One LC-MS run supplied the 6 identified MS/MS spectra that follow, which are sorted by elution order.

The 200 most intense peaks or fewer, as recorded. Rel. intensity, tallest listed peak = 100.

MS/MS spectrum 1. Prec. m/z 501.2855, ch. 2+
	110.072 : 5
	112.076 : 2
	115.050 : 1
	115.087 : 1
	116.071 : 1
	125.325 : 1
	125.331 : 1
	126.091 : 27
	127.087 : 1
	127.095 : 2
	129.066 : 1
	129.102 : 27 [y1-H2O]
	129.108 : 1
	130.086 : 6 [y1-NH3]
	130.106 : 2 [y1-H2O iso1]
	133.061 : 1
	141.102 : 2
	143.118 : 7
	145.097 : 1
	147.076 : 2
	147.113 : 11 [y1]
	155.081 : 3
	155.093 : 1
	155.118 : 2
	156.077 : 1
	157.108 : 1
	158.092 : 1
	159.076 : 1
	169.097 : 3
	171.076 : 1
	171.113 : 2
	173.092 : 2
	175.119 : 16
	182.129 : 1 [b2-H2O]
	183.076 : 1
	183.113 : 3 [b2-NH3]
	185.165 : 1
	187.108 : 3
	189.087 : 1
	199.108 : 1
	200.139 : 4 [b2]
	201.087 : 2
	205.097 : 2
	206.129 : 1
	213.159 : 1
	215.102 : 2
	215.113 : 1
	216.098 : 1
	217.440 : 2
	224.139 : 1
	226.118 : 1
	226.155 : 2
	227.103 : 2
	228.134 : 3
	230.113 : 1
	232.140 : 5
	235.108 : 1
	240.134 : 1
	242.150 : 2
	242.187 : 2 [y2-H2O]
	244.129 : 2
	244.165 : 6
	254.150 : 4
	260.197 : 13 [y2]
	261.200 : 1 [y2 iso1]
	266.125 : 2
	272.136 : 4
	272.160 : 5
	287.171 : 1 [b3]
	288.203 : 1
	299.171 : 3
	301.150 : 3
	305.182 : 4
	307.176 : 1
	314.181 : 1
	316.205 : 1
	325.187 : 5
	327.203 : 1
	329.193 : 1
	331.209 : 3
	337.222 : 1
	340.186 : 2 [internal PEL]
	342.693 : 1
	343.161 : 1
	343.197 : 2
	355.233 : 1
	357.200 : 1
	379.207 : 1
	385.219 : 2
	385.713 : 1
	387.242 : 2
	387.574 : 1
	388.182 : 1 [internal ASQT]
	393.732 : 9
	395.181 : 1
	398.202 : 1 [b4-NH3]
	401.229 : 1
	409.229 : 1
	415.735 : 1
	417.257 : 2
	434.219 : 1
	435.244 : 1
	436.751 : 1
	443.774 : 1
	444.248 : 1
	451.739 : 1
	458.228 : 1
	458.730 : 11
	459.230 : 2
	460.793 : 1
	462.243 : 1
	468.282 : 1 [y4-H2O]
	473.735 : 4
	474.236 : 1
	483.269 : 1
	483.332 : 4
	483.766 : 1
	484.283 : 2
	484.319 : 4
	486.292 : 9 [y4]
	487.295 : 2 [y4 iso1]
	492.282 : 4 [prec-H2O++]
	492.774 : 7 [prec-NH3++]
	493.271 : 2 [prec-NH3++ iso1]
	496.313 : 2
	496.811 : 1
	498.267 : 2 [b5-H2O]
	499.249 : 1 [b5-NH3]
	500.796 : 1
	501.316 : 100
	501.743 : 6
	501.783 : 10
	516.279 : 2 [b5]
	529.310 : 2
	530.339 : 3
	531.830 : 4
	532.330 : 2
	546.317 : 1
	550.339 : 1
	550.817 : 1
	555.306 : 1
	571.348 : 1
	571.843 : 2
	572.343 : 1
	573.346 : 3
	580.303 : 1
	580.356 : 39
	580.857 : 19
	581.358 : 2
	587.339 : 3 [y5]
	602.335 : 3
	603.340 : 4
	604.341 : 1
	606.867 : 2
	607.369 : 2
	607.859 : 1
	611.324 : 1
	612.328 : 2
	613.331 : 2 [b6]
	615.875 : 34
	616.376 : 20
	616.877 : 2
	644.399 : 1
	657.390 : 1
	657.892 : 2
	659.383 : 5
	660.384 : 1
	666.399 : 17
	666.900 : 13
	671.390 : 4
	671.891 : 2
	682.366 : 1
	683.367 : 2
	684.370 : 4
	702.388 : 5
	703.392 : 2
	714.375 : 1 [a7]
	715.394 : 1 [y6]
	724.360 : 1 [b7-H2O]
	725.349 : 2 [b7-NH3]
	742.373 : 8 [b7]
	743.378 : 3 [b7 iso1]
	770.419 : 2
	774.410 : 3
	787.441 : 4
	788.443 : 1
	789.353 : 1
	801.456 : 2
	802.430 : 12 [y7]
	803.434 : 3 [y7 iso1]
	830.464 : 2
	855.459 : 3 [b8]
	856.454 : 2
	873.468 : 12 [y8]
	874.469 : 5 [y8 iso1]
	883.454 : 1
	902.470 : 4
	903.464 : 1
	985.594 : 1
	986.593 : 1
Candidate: KASQTPELK (99%)
Calculated monoisotopic mass: 1000.5553 Da
Precursor mass error: +1.1 ppm
Order taken from the database: none

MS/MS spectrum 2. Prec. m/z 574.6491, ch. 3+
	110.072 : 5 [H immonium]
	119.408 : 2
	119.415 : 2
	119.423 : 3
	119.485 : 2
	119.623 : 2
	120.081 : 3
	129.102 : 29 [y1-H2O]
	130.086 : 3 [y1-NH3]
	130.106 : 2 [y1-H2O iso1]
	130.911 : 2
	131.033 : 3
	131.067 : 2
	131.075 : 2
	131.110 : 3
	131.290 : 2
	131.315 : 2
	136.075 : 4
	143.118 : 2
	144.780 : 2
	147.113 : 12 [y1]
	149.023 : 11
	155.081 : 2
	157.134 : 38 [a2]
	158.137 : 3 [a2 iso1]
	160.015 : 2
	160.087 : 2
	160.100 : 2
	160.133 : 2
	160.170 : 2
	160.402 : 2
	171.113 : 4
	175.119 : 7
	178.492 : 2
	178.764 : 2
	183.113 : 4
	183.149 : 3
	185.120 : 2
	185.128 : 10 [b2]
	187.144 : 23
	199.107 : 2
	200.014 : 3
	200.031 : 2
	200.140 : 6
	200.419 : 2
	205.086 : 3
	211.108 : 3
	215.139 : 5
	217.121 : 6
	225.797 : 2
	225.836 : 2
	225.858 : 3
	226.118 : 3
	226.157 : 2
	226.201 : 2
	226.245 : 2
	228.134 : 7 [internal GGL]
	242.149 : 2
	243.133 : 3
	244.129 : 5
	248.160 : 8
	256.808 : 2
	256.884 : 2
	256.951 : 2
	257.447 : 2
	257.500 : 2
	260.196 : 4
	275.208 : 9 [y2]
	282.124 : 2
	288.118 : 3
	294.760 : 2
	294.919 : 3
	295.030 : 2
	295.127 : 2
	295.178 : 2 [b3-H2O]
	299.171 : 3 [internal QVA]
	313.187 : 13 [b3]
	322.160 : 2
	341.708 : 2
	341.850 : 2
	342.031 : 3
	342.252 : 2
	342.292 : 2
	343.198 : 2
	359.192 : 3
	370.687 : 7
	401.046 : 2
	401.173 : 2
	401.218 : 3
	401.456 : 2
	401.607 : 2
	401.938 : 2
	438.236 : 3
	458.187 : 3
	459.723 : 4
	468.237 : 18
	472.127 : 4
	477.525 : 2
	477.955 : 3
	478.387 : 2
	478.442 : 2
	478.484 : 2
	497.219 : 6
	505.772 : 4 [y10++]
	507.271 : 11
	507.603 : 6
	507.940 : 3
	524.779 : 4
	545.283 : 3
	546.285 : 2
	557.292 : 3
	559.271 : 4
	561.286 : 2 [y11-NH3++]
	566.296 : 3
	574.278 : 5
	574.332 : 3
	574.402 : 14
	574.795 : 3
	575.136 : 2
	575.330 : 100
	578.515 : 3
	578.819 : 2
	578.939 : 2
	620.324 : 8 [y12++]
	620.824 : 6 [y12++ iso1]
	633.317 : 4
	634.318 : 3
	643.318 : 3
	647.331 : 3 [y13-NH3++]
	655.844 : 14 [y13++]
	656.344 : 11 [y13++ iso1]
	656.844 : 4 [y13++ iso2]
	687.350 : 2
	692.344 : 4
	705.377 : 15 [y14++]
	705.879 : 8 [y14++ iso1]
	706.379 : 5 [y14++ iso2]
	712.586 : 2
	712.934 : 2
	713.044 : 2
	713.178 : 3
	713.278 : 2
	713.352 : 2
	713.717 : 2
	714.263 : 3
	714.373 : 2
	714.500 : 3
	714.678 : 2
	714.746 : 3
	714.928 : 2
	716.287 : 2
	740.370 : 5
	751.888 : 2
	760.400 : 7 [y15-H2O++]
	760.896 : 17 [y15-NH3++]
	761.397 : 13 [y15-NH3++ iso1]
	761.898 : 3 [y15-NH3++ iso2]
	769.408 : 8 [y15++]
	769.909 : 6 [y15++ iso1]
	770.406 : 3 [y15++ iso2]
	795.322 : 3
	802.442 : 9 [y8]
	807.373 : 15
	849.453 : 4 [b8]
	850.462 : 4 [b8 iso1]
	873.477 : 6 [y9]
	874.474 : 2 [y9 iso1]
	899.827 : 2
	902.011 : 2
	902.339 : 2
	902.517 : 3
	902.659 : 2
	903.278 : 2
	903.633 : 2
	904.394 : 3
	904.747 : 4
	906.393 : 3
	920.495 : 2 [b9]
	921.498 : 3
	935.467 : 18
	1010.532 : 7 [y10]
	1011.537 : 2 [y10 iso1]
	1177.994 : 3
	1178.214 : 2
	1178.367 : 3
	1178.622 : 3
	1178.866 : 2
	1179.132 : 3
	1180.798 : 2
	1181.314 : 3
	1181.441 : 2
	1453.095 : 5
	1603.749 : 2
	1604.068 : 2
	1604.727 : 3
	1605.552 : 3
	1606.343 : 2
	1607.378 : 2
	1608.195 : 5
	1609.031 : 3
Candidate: AIQVATQHAGGLGQDKK (99%)
Calculated monoisotopic mass: 1720.9220 Da
Precursor mass error: +2.0 ppm
Order taken from the database: A1-I2, T6-Q7, G10-D15

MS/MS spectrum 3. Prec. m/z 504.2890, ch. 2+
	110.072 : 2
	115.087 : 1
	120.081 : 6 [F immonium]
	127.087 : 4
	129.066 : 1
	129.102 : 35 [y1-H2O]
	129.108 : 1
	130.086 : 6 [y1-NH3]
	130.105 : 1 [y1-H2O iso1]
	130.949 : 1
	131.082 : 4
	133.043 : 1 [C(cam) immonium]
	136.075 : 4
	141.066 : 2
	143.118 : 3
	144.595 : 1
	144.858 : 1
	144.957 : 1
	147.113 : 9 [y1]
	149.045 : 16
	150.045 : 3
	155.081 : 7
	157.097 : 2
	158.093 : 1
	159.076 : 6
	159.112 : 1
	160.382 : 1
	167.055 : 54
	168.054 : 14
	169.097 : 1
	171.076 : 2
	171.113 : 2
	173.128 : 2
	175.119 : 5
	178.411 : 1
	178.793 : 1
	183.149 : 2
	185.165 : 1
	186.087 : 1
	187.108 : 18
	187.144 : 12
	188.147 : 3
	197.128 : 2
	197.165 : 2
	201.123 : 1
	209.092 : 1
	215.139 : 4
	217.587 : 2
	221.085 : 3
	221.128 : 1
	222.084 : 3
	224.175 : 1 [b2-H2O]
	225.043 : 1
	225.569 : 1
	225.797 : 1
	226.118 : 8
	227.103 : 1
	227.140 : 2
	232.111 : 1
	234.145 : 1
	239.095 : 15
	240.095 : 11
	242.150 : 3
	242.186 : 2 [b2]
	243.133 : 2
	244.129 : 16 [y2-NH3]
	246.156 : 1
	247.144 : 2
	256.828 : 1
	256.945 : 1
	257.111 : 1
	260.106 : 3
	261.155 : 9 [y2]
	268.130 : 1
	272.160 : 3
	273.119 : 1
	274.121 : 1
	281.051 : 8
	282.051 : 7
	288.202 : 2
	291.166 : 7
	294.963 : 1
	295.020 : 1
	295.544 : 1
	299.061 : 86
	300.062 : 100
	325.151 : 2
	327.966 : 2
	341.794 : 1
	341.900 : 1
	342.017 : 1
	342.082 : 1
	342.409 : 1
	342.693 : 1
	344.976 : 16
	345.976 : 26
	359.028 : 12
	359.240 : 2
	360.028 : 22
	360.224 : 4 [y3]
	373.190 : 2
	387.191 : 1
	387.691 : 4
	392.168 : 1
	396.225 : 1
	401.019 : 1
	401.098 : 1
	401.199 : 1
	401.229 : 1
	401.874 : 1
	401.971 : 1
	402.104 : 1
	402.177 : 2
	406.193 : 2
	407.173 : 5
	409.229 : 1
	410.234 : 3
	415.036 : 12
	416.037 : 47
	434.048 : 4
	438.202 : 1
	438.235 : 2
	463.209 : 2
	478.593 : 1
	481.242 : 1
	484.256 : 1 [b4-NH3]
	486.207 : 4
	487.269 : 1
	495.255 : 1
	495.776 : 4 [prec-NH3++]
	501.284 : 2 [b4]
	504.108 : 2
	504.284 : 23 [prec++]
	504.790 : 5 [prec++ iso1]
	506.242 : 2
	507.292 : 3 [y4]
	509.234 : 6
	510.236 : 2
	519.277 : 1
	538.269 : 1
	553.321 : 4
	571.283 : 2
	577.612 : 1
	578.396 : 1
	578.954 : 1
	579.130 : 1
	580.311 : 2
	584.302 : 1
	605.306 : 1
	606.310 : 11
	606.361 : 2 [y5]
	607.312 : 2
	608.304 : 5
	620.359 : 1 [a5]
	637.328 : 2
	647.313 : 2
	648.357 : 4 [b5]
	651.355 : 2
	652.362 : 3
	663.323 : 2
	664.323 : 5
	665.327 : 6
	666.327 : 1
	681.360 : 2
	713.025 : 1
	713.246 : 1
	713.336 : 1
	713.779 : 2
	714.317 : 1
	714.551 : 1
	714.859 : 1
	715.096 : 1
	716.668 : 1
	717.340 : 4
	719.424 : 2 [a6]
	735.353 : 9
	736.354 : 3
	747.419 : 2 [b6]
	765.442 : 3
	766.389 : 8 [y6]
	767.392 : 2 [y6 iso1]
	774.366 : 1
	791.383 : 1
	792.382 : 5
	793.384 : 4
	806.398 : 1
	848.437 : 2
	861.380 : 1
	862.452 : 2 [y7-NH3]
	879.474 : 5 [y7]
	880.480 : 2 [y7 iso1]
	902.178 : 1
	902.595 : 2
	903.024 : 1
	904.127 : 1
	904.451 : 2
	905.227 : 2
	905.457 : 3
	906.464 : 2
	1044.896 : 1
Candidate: KLC(+57.02)VFVNK (90%)
Calculated monoisotopic mass: 1006.5634 Da
Precursor mass error: +0.1 ppm
Order taken from the database: none
Probably co-isolated: TLQSLAC(+57.02)GR (2+, m/z 503.26): 175.12 is y1 | 215.14 is b2 | 392.17 is y3 | 463.21 is y4 | 663.32 is y6 | 791.38 is y7

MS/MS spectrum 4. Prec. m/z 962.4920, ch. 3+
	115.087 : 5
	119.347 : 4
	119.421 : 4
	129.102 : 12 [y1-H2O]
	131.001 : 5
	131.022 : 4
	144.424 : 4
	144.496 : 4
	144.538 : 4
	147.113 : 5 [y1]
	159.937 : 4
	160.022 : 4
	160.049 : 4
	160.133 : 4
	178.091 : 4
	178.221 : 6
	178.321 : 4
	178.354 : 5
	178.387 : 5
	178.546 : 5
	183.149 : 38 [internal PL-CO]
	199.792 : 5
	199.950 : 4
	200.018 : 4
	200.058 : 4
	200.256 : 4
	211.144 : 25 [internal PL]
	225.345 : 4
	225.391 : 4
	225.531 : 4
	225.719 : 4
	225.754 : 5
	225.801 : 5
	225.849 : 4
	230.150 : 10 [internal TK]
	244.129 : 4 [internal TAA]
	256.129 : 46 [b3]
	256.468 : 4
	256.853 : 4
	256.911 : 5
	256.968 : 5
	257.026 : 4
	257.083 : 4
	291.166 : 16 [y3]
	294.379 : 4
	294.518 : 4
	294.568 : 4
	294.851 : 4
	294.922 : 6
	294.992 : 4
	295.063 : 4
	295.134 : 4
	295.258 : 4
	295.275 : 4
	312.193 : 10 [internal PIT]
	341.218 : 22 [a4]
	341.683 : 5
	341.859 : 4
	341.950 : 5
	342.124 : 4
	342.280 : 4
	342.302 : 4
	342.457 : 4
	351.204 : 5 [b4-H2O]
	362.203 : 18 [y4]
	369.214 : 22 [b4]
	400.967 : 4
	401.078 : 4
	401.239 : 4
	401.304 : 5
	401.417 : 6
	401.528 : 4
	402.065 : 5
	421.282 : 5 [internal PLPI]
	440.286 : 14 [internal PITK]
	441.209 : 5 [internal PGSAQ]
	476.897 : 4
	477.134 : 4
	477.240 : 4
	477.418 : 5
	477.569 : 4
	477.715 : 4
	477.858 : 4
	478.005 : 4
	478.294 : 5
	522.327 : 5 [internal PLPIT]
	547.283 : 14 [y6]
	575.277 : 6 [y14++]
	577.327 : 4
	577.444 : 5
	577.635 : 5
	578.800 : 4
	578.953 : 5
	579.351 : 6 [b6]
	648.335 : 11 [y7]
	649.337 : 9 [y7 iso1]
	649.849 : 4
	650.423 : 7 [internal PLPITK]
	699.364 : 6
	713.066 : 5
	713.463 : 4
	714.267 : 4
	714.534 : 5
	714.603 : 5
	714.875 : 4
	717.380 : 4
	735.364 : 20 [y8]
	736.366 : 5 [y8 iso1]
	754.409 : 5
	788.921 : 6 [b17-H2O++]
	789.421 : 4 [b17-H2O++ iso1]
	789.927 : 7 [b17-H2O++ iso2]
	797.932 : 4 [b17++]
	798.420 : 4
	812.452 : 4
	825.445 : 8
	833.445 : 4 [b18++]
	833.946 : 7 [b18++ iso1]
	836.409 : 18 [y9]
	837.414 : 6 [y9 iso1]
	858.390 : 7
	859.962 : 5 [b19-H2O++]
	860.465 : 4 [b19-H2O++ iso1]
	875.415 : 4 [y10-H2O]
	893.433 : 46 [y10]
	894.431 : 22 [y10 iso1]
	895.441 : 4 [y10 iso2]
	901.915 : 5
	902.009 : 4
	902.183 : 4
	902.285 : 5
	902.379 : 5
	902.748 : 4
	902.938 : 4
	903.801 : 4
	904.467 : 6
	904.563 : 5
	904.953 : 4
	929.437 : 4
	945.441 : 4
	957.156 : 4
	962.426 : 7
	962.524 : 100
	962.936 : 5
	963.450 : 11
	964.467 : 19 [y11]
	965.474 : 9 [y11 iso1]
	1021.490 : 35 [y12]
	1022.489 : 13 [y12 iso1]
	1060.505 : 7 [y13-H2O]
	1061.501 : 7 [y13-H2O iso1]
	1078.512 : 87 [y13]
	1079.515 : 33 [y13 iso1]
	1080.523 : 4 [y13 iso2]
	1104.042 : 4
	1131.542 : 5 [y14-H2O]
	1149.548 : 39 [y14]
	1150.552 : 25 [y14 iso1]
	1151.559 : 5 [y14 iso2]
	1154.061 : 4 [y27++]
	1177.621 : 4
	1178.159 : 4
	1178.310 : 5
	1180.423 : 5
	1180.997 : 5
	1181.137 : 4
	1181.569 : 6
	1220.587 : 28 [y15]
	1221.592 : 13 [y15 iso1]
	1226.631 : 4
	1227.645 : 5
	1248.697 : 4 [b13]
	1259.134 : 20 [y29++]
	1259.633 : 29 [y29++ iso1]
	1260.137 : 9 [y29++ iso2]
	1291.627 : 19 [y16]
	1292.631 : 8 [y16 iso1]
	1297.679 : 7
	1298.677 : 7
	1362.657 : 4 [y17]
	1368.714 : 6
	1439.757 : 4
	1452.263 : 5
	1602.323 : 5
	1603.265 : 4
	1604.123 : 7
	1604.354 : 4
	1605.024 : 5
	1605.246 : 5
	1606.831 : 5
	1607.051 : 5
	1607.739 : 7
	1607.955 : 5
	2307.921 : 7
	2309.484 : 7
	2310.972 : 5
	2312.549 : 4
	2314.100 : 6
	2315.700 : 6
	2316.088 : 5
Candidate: SAPLPITKPGSAQSSTAAAAGGAGTSTGQAGSK (99%)
Calculated monoisotopic mass: 2884.4526 Da
Precursor mass error: +0.5 ppm
Order taken from the database: S1-P3, P5-I6, T7-Q13, S14-T16, G28-Q29, G31-S32

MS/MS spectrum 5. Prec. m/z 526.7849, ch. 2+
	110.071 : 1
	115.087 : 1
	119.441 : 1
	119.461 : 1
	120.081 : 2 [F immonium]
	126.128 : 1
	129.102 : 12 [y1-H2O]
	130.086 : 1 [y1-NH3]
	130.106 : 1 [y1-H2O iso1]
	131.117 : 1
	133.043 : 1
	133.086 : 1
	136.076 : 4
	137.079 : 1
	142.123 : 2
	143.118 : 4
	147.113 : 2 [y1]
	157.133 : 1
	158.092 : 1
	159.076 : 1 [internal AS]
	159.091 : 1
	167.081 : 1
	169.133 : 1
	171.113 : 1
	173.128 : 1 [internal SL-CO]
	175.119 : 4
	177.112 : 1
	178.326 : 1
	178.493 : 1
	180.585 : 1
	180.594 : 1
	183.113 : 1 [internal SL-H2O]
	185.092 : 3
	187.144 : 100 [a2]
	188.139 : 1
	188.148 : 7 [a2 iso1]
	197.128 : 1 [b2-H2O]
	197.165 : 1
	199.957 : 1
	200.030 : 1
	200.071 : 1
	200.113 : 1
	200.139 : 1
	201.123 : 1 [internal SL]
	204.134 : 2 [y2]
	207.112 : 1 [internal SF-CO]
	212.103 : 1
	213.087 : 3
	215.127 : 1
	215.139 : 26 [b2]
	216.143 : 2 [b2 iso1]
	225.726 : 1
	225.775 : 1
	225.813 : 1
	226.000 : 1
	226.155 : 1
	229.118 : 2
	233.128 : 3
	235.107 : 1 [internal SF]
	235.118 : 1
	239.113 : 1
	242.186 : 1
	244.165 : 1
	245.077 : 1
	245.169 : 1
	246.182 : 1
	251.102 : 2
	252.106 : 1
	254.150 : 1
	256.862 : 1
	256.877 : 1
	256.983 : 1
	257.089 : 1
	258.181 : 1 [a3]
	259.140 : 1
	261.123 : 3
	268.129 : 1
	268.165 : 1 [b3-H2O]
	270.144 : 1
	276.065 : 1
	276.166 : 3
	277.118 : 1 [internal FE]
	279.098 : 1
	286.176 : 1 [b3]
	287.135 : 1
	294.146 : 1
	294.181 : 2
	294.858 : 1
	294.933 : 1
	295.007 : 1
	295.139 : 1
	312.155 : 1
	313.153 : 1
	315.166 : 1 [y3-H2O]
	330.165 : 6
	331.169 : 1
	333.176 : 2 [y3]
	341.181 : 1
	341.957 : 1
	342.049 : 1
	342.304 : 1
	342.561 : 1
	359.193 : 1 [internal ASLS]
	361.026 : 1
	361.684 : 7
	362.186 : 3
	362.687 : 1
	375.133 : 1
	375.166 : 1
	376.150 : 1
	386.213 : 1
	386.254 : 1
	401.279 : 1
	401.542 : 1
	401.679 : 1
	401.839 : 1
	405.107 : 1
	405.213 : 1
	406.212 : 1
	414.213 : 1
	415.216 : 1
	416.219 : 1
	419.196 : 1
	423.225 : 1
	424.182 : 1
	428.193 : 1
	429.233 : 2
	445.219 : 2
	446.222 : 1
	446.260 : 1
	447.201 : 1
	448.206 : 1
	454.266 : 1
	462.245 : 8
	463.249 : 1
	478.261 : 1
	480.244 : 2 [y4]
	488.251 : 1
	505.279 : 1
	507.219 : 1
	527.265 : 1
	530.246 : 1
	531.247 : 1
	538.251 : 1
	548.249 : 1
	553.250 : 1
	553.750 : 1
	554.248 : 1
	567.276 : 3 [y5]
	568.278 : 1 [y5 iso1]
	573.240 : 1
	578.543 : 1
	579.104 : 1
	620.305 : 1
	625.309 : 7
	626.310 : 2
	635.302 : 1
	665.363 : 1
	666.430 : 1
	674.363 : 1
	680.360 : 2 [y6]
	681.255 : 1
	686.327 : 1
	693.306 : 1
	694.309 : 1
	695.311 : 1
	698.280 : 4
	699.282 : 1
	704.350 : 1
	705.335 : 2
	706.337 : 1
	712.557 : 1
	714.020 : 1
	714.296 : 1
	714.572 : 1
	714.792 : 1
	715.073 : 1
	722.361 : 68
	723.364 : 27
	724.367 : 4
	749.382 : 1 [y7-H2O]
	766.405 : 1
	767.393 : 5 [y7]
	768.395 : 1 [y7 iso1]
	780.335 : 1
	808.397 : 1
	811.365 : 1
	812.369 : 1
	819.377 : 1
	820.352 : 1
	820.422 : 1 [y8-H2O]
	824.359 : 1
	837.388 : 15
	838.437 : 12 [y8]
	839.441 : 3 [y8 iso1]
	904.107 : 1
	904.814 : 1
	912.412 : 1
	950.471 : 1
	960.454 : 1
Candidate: TLASLSFEGK (99%)
Calculated monoisotopic mass: 1051.5550 Da
Precursor mass error: +0.3 ppm
Order taken from the database: T1-L2
Probably co-isolated: TLDPYWTR (2+, m/z 526.26): 175.12 is y1 | 276.17 is y2 | 330.17 is b3 | 462.25 is y3 | 625.31 is y4 | 722.36 is y5 | 837.39 is y6 | 950.47 is y7

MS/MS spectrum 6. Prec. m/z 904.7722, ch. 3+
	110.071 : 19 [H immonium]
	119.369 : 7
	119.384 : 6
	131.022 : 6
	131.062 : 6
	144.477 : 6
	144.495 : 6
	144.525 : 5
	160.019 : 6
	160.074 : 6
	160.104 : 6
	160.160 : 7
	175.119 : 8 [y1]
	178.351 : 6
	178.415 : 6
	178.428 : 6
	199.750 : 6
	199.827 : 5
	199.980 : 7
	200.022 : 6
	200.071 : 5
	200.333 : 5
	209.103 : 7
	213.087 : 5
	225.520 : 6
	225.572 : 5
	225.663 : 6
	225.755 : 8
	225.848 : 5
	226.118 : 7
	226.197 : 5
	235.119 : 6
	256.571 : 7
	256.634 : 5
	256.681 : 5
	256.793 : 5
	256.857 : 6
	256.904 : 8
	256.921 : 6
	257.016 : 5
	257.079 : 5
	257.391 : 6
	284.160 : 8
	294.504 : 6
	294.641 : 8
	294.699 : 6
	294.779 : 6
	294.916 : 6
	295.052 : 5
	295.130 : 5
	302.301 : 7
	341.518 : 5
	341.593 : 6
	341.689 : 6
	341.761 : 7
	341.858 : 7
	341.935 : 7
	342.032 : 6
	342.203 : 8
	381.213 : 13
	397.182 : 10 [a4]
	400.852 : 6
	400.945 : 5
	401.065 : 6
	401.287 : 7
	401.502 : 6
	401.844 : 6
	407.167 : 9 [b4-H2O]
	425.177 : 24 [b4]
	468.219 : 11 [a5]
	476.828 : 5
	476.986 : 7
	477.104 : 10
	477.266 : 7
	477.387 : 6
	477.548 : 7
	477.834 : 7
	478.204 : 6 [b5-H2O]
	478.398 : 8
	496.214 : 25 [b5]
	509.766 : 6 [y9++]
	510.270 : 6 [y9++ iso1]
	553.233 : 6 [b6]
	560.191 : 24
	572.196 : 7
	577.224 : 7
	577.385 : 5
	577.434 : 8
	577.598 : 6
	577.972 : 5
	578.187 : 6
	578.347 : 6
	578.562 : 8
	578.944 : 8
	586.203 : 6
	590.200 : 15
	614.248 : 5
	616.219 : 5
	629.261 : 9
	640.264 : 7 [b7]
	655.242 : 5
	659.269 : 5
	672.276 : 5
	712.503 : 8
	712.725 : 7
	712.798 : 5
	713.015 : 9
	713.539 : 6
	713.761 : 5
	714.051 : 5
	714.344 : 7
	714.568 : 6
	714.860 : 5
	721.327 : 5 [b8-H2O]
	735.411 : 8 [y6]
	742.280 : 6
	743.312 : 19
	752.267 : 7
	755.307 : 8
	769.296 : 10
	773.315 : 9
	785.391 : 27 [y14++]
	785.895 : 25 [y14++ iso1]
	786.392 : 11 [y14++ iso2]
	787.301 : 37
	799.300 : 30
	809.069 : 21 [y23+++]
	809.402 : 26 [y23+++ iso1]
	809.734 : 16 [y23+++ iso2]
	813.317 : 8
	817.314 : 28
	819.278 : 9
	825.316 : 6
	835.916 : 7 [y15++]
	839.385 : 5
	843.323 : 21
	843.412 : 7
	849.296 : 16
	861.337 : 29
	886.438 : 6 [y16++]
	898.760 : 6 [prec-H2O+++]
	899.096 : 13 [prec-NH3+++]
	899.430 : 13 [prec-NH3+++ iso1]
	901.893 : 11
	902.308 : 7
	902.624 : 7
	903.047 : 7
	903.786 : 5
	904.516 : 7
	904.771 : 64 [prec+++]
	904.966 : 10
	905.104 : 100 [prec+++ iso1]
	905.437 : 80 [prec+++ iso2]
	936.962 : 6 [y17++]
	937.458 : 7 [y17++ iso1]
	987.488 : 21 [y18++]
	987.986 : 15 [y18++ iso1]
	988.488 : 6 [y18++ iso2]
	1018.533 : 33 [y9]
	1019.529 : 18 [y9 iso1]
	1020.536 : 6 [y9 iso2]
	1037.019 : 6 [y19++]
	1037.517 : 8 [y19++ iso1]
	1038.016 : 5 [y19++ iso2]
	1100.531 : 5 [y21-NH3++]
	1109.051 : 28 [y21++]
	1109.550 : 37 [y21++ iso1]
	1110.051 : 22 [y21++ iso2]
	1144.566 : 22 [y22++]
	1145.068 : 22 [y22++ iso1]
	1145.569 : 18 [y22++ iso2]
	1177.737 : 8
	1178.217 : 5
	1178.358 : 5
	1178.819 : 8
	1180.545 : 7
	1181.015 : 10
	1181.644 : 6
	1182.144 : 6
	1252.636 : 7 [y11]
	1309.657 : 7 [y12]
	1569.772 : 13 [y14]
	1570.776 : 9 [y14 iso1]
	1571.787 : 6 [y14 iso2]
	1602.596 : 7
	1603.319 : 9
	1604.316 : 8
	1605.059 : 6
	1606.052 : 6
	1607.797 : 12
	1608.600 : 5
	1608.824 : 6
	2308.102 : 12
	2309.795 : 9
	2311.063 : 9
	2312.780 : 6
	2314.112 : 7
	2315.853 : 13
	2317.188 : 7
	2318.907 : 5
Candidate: DATHAGSVTTTTPYGPHPADFLSNVR (90%)
Calculated monoisotopic mass: 2711.2940 Da
Precursor mass error: +0.3 ppm
Order taken from the database: D1-T3, P13-Y14, P16-H17, P18-D20, F21-V25

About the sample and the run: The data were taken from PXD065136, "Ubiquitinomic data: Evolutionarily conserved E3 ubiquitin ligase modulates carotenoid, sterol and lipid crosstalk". Taxonomy: Phaffia rhodozyma. Conditions of this sample: strain: CBS 6938; material: cells; time: 12 h culture; extract: K-ε-GG ubiquitin remnant peptide enrichment. For digestion, trypsin was used. The spectra come from Q Exactive HF-X, and fragmentation was by HCD.